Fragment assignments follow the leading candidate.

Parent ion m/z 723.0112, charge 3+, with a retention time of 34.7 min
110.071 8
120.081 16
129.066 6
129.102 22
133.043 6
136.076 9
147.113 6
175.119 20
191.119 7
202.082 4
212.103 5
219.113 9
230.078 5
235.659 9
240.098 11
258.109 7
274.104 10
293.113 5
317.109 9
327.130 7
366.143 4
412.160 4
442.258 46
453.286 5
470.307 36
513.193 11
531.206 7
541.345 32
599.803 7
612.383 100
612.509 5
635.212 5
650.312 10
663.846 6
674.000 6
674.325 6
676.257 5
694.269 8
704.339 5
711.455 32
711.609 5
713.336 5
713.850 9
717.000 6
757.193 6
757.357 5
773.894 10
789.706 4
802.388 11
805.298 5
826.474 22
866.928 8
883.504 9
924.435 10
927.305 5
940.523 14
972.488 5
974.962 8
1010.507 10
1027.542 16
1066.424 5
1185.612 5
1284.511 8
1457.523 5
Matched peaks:
mz,ion
120.081,Imm-F
136.076,Imm-Y
175.119,y(1)
191.119,a(2)
219.113,b(2)
274.104,TDG internal
442.258,y(7)++
599.803,y(10)++
650.312,y(17)+++
663.846,y(11)++
717.000,parent-H2O+++
773.894,y(13)++
866.928,y(15)++
883.504,y(7)
924.435,y(16)++
974.962,y(17)++
1284.511,b(12)
Top hit: FATDGEGYKPCDPQVIRDR (90%)
Modified residues: none; Molecular formula: C93H143N27O31S; Precursor error: -2.1 ppm

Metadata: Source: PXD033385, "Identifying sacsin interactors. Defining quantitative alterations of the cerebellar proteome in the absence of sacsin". Organisms in this study: Homo sapiens and Mus musculus. The study asks what sacsin, the protein lost in the neurodegenerative ataxia ARSACS, does in neurons. Endogenous sacsin was immunoprecipitated from SH-SY5Y cells differentiated into neurons, with SACS knockout cells as the negative control, to find its interactors. Label-free proteomics compared cerebella of 5-month-old Sacs knockout and wild-type mice (3 each, each injected twice). Sample conditions: strain: C57BL/6; material: cerebellum; genotype: wild type; extract: whole tissue lysate (8 M urea); method: Orbitrap Exploris 480. Cleavage enzyme: trypsin. MS/MS fragmentation: HCD.